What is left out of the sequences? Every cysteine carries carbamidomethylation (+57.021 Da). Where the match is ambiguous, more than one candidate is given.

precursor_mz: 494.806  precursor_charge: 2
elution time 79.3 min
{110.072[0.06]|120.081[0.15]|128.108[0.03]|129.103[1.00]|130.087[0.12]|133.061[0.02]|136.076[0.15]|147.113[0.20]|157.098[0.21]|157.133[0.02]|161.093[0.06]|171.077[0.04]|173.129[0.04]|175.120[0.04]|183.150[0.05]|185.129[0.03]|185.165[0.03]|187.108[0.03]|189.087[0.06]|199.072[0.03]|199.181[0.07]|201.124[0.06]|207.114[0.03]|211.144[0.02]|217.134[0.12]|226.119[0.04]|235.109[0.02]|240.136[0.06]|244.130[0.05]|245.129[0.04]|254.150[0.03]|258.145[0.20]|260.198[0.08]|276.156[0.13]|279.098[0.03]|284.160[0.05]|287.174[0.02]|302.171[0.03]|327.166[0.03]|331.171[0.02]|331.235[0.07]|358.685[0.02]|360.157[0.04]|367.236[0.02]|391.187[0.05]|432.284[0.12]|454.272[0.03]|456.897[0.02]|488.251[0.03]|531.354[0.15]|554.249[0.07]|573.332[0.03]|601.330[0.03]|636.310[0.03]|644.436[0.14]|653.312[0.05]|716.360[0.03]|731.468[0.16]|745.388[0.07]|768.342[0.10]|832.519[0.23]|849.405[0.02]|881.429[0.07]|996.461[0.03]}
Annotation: 129.10 a2+ | 130.09 y1-NH3+ | 147.11 y1+ | 157.10 b2+ | 157.13 int AL-CO | 161.09 int TS-CO | 171.08 int TS-H2O | 173.13 int VT-CO | 185.13 int AL | 189.09 int TS | 201.12 int VT | 240.14 b3-H2O+ | 258.15 b3+ | 260.20 y2+ | 284.16 int TSL-H2O | 302.17 int TSL | 327.17 b4-H2O+ | 331.24 y3+ | 432.28 y4+ | 531.35 y5+ | 644.44 y6+ | 731.47 y7+ | 832.52 y8+
Best hit: GVTSLVTALK (confidence 0.99)
Mods: none | Molecular formula: C44H81N11O14 | Share of listed intensity explained: 61% | Bonds covered: 8 of 9 | Source protein: Eukaryotic initiation factor 5C (778502, A0FDQ2) | Organism: Bombyx mori | Precursor neutral mass: 987.597 Da | Order not fixed by the main ion series: G1-V2
Apparently also in the isolation window: LPFDKIDVYDEK/3 at m/z 494.59, with 211.14 b2+ | 276.16 y2+ | 391.19 y3+ | 554.25 y4+ | 653.31 y5+ | 768.34 y6+ | 881.43 y7+

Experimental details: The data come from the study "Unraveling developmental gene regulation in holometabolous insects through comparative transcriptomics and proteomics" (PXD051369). The analysed material came from Bombyx mori. Sample conditions: material: whole animal; time: pupa, day 3 post-pupation; stage: pupa. The digestion used trypsin. MS/MS on Orbitrap Exploris 480, fragmentation by HCD.